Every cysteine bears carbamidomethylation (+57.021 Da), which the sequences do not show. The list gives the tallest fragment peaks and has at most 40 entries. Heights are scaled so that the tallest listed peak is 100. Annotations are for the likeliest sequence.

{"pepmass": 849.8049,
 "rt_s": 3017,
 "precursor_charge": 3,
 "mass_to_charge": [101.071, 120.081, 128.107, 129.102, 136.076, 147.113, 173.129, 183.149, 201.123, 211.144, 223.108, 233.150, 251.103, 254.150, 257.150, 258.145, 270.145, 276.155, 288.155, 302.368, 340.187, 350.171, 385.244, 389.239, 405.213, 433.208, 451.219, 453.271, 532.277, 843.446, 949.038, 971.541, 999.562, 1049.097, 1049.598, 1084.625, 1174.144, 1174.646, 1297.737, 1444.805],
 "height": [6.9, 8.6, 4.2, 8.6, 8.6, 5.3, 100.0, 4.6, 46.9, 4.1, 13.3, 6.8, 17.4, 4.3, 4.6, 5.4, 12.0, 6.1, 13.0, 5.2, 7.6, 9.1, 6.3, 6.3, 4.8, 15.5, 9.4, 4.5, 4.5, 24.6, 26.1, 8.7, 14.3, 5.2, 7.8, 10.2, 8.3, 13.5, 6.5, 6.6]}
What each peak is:
120.081 imm(F)
129.102 y1-H2O
136.076 imm(Y)
147.113 y1
173.129 a2
183.149 int PI-CO
201.123 b2
211.144 int PI
223.108 int SY-CO
251.103 int SY
258.145 y2-H2O
270.145 b3-H2O
276.155 y2
288.155 b3
340.187 int PIE
350.171 int VSY
389.239 y3
433.208 b4-H2O
451.219 b4
453.271 int PIEL
532.277 b5-H2O
843.446 y7
949.038 y16(2+)
971.541 y8
999.562 y17(2+)
1049.097 y18(2+)
1049.598 y18(2+) 13C
1084.625 y9
1174.144 y20(2+)
1174.646 y20(2+) 13C
1297.737 y11
1444.805 y12
First choice: TVSYVTPIELFNVLKPEEVLEK
ID confidence: 0.99
Mods: none
Elemental formula: C119H191N25O36
Calculated monoisotopic mass: 2546.3884 Da
Backbone bonds with an ion: 13 of 21
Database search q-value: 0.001

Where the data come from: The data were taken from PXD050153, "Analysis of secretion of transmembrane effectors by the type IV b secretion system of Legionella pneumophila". Species: Legionella pneumophila. Peptides were produced with trypsin as the protease. Instrument: Q Exactive; fragmentation: HCD.